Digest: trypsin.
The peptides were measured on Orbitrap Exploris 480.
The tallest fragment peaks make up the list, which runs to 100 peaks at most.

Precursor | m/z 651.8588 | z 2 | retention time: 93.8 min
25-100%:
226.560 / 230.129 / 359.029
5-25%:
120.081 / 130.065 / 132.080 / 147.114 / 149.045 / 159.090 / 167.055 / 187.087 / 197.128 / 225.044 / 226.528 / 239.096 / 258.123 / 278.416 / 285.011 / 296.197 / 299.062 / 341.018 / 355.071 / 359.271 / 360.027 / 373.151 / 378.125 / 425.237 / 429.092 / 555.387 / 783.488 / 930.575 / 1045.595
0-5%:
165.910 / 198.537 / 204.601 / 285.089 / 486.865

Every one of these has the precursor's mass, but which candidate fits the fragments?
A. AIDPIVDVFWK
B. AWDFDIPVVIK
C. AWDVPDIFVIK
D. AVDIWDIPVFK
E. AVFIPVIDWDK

Answer: B

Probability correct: 0.99
Fragment annotation: {"imm F": 120.081, "y1": 147.114, "imm W": 159.090, "a2": 230.129, "b2": 258.123, "int. PVV": 296.197, "y3": 359.271, "b3": 373.151, "y5": 555.387, "y7": 783.488, "y8": 930.575, "y9": 1045.595}